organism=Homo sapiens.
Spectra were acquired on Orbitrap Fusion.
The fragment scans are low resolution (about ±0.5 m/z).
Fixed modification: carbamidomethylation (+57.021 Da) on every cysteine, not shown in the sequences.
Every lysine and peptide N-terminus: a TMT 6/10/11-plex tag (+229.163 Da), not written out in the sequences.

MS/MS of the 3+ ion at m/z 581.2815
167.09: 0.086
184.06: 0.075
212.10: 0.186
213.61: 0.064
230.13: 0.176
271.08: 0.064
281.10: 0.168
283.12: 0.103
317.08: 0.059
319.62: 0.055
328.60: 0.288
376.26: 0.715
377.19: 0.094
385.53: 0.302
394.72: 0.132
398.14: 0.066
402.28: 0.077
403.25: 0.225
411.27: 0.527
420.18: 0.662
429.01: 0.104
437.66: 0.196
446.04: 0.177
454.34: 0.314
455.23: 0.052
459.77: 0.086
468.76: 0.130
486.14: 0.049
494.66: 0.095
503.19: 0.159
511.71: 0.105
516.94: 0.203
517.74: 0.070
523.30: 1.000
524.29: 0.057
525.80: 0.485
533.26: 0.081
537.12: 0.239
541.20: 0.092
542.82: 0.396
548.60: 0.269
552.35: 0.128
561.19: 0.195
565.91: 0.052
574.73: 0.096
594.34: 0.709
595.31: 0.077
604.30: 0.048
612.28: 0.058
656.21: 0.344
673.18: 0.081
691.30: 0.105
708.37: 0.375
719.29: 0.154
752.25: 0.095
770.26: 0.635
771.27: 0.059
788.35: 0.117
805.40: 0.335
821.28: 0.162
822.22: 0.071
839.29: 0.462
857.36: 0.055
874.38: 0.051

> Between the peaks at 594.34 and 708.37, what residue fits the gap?
A gap of 114.03 fits asparagine (N), residue mass 114.04.

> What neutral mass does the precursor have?
It comes to 1740.823 Da, via (m/z − 1.00728) × 3.

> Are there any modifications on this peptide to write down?
Reportable modification: yes; phosphorylation on S6.

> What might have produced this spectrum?
SHSDNS[Phospho]PNAFK
Match confidence: high, 99%

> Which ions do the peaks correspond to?
271.08 (b3²⁺), 317.08 (b1), 328.60 (b4²⁺), 376.26 (y1), 377.19 (y1 M+1), 385.53 (b5²⁺), 403.25 (y5²⁺), 420.18 (b6-H3PO4²⁺), 437.66 (y6-H3PO4²⁺), 454.34 (b2), 455.23 (b2 M+1), 468.76 (b7-H3PO4²⁺), 523.30 (y2), 524.29 (y2 M+1), 525.80 (b8-H3PO4²⁺), 541.20 (b3), 548.60 (parent-H3PO4³⁺), 552.35 (y8-H3PO4²⁺), 561.19 (b9-H3PO4²⁺), 574.73 (b8²⁺), 594.34 (y3), 595.31 (y3 M+1), 656.21 (b4), 691.30 (y4-NH3), 708.37 (y4), 770.26 (b5), 771.27 (b5 M+1), 805.40 (y5), 839.29 (b6-H3PO4), 874.38 (y6-H3PO4)

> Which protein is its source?
Sorbin and SH3 domain-containing protein 2 (SORBS2, O94875), residues 152 to 162.